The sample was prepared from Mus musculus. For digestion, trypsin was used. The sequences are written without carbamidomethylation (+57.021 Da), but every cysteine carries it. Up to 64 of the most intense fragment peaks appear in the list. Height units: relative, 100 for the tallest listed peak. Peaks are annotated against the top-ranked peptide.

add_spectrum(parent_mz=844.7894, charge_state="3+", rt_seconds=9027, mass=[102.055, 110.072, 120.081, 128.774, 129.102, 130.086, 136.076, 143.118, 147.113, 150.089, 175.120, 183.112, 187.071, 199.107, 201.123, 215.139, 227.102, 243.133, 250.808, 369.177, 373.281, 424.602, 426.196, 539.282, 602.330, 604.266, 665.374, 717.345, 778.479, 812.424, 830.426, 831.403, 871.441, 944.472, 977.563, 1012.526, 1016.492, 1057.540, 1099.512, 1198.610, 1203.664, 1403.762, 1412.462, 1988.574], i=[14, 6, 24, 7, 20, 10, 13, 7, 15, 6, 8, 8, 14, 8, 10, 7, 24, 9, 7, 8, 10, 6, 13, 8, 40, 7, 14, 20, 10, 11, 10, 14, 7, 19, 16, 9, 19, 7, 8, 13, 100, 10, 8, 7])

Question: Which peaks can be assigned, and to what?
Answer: 147.113 -> y1 +K | 373.281 -> y3 +LL | 665.374 -> y5 +YE | 778.479 -> y6 +L | 977.563 -> y8 +AQ | 1203.664 -> y10 +PE | 602.330 -> y10++ | 1403.762 -> y12 +SL | 604.266 -> b5 | 717.345 -> b6 +L | 830.426 -> b7 +L | 1016.492 -> b9 +GE | 129.102 -> y1-H2O | 130.086 -> y1-NH3 | 812.424 -> b7-H2O | 1198.610 -> b11-H2O | 183.112 -> IS-H2O internal | 187.071 -> GE internal | 199.107 -> PE-CO internal | 201.123 -> IS internal | 215.139 -> TL internal | 227.102 -> PE internal | 243.133 -> LE internal | 426.196 -> PEAQ internal | 539.282 -> PEAQL internal | 102.055 -> imm E | 136.076 -> imm Y

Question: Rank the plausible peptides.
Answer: MTLEELLGEISLPEAQLYELLK
Probability correct: 99%
Could also be: none in contention

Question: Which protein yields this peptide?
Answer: Zinc finger CCCH-type antiviral protein 1 (Zc3hav1, Q3UPF5), residues 21 to 42.

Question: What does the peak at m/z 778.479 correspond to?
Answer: Peak m/z 778.479 -> y6: the last 6 residues (LYELLK), charge 1+.